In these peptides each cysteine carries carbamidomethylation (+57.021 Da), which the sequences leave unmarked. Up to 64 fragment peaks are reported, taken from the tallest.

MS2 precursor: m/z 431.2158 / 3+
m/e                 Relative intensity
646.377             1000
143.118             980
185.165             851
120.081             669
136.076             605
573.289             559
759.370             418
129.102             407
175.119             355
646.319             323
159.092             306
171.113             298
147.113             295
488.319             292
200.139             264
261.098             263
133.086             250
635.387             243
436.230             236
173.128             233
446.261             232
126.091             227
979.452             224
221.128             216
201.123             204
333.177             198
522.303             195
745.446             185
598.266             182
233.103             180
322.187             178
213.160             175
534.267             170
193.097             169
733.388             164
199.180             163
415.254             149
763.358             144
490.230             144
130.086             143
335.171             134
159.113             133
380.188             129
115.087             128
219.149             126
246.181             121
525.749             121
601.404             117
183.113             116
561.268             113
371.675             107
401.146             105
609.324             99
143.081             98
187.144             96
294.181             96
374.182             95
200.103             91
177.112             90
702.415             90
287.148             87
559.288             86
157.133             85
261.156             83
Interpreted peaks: imm(F) 120.081 | imm(Y) 136.076 | a2 143.118 | imm(W) 159.092 | b2 171.113 | y1 175.119 | internal AAG 200.103 | y4(2+) 287.148 | y2 322.187 | y5-NH3(2+) 371.675 | y5(2+) 380.188 | y3 436.230 | y7(2+) 490.230 | y8(2+) 525.749 | y9(2+) 561.268 | y4 573.289 | parent(2+) 646.319 | y5 759.370 | y7 979.452
Candidate peptides: {"AVAAGYWHNFR": 0.99}
Modified residues: none
Elemental formula: C61H82N18O14
Calculated monoisotopic mass: 1290.6258 Da
Precursor error: -0.2 ppm
Share of listed intensity explained: 40%
Bond coverage: 8 of 10
Stretches of unproven order: A1-V2, G5-Y6

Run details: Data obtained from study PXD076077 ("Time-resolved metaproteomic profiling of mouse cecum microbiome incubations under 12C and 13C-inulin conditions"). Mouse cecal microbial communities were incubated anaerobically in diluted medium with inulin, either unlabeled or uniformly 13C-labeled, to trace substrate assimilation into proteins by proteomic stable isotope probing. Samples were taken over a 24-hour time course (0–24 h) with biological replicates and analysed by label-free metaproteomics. Cecal microbial cells incubated anaerobically at 37 °C in 10-fold diluted Gifu medium with 4 g/l inulin or U-13C-inulin; proteins trypsin-digested; label-free DDA LC-MS/MS on Orbitrap Fusion. Protease: trypsin. Mass spectrometer Orbitrap Fusion, fragmentation HCD.